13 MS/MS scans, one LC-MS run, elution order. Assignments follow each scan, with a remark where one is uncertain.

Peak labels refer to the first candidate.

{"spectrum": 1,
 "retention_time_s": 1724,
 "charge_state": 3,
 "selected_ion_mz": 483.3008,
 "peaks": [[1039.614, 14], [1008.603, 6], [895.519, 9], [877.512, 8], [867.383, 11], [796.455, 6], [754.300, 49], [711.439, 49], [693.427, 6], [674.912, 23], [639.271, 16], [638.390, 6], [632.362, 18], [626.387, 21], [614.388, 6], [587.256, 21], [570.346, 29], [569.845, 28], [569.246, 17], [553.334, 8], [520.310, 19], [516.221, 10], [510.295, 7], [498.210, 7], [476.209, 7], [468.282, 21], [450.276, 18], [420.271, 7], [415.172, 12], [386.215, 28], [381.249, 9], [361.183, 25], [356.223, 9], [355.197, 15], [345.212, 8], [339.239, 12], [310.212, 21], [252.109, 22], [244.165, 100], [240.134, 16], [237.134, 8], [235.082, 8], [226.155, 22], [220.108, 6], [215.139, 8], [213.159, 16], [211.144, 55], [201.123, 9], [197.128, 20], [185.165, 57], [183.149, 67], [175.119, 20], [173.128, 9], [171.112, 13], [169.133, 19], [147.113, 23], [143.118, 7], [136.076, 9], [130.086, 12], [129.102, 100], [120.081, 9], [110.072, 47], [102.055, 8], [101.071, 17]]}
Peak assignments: no ion series assigned
First choice: no reliable match
Measured neutral mass: 1446.881 Da

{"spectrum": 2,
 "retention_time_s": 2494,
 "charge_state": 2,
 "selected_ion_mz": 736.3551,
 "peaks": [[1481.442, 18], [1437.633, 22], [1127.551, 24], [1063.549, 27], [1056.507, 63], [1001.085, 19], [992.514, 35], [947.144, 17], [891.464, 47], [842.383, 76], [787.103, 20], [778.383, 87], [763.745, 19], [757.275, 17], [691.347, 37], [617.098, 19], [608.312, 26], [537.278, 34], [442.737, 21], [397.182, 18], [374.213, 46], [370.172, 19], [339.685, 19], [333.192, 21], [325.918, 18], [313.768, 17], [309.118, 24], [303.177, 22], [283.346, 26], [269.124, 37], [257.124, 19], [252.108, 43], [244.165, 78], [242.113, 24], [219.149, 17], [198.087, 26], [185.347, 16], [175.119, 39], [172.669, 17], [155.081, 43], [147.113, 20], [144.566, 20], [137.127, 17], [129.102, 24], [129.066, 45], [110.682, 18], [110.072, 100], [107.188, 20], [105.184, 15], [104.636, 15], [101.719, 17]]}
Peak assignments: no ion series assigned
First choice: unassigned
Measured neutral mass: 1470.696 Da

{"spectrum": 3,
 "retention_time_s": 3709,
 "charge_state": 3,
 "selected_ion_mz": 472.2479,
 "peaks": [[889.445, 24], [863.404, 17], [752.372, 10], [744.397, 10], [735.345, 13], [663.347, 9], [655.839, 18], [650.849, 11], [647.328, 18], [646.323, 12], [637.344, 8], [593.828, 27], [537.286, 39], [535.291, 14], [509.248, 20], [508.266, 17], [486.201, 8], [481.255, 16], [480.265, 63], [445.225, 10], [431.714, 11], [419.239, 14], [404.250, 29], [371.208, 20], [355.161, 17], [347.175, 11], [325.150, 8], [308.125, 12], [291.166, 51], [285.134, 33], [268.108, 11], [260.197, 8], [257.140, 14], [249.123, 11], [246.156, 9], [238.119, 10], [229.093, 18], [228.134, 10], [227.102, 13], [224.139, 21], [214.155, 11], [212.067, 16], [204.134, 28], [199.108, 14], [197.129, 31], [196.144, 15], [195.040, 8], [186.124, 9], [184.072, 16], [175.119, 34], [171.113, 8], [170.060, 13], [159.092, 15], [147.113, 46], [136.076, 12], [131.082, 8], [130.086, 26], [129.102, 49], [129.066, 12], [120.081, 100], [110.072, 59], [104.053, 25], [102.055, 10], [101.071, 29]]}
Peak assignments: 175.12 y1 +R | 419.24 y3 +PF | 480.27 y7^2 | 537.29 y8^2 +N | 593.83 y9^2 +L | 650.85 y10^2 +N | 229.09 b2 +NN | 744.40 y5-NH3 | 212.07 b2-NH3 | 325.15 b3-NH3 | 120.08 immonium F | 159.09 immonium W
First choice: NNLNPTWRPFR (confidence 95%)
Precursor mass error: -3.3 ppm
Measured neutral mass: 1413.722 Da

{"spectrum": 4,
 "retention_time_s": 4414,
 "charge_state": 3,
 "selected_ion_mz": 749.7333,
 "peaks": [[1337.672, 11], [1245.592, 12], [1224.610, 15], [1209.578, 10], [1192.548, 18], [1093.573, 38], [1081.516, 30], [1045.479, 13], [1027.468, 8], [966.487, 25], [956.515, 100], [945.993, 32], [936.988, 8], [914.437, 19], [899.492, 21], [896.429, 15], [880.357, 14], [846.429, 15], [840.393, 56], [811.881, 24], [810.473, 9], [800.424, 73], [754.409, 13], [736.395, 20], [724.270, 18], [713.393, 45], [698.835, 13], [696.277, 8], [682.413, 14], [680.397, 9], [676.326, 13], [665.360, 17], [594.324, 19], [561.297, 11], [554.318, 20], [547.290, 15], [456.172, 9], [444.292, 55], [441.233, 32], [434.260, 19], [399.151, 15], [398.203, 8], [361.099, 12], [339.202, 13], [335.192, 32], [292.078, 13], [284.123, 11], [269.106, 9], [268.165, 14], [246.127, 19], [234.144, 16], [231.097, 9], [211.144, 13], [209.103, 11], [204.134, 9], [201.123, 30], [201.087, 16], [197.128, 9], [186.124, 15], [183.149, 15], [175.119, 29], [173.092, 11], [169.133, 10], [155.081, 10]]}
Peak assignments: no ion series assigned
First choice: no peptide assigned
Measured neutral mass: 2246.178 Da

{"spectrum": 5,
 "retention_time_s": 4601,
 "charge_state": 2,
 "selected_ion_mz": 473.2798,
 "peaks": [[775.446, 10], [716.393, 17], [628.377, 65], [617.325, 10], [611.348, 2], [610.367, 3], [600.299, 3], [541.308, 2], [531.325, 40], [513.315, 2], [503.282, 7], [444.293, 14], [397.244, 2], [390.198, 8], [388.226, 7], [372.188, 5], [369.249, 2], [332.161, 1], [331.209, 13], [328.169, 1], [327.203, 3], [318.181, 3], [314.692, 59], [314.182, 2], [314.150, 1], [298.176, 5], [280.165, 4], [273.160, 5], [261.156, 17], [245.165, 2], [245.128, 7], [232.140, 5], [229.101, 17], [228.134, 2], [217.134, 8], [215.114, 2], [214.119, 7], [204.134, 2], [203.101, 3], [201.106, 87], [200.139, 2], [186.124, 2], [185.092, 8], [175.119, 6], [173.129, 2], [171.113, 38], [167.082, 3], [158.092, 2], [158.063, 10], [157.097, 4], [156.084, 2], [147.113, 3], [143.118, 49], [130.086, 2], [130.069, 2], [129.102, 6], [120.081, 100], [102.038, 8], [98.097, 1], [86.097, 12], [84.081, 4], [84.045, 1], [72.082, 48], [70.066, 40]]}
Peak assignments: no ion series assigned
First choice: unassigned
Measured neutral mass: 944.545 Da

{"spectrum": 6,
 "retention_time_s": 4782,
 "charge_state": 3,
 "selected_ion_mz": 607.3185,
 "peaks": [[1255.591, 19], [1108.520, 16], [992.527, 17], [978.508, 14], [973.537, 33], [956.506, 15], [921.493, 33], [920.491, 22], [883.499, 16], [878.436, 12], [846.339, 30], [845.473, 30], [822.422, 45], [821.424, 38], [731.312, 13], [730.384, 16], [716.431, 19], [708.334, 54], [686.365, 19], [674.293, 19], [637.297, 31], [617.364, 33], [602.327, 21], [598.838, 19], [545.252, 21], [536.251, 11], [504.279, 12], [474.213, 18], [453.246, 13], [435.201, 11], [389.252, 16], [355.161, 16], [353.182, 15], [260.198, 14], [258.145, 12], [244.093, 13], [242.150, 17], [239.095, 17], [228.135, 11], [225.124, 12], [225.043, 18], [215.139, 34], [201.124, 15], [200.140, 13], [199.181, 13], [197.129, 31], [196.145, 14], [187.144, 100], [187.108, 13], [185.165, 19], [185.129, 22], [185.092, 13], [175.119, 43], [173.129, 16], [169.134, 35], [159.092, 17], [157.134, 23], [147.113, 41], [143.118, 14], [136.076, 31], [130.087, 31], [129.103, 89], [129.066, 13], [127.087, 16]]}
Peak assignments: no ion series assigned
First choice: not identified
Measured neutral mass: 1818.934 Da

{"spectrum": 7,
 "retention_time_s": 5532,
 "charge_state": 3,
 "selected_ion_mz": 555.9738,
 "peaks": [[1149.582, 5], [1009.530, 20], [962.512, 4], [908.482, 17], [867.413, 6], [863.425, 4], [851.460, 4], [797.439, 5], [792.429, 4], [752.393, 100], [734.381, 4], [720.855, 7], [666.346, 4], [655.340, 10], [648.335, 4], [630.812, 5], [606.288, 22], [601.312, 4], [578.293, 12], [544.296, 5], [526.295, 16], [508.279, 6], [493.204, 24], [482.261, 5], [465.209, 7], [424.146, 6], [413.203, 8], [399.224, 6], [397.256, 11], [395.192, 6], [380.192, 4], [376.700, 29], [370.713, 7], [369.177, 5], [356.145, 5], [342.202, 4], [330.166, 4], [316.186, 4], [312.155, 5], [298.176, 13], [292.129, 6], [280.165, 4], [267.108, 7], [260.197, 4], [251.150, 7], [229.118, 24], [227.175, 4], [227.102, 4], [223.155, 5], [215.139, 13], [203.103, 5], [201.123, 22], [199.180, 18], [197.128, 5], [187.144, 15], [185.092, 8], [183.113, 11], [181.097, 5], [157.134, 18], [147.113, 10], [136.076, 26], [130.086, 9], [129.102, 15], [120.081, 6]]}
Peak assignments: no ion series assigned
First choice: not identified
Measured neutral mass: 1664.900 Da

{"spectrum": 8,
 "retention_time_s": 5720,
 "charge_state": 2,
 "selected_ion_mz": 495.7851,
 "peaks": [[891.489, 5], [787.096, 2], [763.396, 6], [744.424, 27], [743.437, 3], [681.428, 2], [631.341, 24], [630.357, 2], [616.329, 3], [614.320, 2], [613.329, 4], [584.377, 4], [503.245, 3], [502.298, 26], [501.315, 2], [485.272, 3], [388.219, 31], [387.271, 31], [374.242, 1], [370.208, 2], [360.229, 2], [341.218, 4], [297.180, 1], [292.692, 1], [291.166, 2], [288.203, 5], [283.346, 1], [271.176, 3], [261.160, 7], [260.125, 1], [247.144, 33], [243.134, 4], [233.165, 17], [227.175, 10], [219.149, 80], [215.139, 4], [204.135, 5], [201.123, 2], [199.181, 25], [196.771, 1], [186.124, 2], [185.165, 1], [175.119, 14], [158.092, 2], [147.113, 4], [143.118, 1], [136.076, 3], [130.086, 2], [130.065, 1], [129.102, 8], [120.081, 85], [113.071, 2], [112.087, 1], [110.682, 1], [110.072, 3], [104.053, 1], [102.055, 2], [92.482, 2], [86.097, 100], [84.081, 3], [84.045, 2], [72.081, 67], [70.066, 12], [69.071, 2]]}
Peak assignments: 147.11 y1 +K | 374.24 y3 +LN | 502.30 y4 +Q | 631.34 y5 +E | 261.16 b2 +FI | 360.23 b3 +V | 129.10 y1-H2O | 130.09 y1-NH3 | 485.27 y4-NH3 | 613.33 y5-H2O | 614.32 y5-NH3 | 233.17 a2 | 72.08 immonium V | 84.05 immonium E-H2O | 84.08 immonium K-NH3 | 86.10 immonium L/I | 102.06 immonium E | 120.08 immonium F
First choice: FIVEQLNK (confidence 75%)
Measured neutral mass: 989.556 Da

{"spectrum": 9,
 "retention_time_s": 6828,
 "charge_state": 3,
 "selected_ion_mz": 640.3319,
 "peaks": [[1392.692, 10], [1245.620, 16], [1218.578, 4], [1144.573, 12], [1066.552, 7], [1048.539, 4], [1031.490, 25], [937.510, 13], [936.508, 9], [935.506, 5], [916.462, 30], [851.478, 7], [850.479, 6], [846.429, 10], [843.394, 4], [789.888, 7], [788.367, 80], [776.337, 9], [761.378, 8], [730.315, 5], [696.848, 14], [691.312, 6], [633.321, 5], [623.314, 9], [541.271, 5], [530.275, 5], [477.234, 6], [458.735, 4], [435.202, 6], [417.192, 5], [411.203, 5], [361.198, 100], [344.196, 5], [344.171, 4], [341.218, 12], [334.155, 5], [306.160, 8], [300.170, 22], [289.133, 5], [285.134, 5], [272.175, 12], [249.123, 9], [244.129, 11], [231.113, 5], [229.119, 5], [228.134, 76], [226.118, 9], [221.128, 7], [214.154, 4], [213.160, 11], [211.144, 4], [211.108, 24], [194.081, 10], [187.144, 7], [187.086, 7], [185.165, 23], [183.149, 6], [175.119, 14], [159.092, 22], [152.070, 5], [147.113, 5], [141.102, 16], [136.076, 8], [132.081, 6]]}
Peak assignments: no ion series assigned
First choice: unidentified
Measured neutral mass: 1917.974 Da

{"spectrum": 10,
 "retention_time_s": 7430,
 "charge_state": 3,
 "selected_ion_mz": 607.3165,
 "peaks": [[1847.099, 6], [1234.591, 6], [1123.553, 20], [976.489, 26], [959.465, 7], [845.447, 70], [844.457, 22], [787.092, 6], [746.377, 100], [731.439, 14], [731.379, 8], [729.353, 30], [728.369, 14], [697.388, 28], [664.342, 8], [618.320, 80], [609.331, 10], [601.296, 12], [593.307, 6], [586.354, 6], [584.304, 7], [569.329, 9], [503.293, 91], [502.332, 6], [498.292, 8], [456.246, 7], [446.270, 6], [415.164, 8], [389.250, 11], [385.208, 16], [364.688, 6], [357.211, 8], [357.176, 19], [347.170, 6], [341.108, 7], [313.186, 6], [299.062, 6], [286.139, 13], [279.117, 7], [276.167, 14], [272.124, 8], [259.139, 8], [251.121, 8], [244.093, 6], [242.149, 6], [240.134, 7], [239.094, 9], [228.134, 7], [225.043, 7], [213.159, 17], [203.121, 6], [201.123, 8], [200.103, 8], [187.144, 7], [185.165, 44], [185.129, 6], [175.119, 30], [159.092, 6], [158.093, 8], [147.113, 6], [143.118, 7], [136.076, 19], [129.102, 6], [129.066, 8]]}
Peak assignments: no ion series assigned
First choice: none found
Measured neutral mass: 1818.928 Da
Some peaks fit a peptide that may have been co-isolated: IVGDLAQFMVQNNLTR/3 at m/z 606.99, with 175.12 y1 | 213.16 b2 | 276.17 y2 | 385.21 b4 | 389.25 y3 | 498.29 b5 | 503.29 y4 | 569.33 b6 | 697.39 b7 | 844.46 b8

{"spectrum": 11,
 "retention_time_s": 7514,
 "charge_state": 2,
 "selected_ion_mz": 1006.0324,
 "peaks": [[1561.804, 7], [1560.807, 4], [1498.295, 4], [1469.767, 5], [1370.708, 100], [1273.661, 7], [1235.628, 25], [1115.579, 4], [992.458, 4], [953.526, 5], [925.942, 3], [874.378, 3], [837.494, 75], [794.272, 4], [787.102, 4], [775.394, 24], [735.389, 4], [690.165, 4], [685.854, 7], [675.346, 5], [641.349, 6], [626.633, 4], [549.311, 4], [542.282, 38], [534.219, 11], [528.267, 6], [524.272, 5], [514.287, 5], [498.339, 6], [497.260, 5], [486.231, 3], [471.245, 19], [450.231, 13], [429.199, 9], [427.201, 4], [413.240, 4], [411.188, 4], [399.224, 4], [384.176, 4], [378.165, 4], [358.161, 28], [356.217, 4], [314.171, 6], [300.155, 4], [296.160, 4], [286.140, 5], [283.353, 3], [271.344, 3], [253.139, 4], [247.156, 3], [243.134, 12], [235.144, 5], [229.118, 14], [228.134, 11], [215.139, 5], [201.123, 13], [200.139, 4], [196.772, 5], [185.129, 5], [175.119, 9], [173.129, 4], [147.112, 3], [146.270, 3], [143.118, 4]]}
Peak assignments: no ion series assigned
First choice: unidentified
Measured neutral mass: 2010.050 Da

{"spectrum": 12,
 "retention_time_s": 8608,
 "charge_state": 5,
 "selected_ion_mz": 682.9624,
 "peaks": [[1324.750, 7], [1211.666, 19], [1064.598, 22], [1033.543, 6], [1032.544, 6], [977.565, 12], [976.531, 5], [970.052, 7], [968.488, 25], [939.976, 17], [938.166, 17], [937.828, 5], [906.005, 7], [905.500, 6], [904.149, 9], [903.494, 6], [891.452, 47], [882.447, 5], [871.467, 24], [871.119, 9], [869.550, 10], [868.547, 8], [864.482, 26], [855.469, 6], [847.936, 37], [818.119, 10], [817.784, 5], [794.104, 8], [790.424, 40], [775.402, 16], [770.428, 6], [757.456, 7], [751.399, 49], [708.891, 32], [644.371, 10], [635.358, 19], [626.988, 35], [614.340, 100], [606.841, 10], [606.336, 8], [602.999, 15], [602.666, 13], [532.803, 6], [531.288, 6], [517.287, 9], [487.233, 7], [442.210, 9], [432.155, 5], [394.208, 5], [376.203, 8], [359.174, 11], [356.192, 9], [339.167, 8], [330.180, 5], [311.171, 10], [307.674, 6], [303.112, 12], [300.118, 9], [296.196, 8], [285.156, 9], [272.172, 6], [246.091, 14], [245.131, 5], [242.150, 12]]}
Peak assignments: no ion series assigned
First choice: no peptide assigned
Measured neutral mass: 3409.776 Da

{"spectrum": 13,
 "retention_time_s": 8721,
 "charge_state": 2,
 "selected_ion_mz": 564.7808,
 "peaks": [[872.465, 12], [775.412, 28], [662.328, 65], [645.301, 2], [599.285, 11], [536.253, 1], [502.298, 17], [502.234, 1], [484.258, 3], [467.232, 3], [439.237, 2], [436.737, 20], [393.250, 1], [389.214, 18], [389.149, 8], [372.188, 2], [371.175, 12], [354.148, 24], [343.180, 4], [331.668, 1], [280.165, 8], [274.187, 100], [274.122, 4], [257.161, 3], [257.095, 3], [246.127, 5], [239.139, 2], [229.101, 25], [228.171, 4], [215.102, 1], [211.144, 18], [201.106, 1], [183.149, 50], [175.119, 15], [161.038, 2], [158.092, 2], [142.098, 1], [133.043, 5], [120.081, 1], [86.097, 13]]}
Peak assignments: no ion series assigned
First choice: none found
Measured neutral mass: 1127.547 Da

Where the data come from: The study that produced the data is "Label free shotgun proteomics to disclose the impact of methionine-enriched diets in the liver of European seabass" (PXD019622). Species: Dicentrarchus labrax. The sample: material: liver; time: 85 days of feeding. Cleaved with trypsin. Acquisition was done on Q Exactive.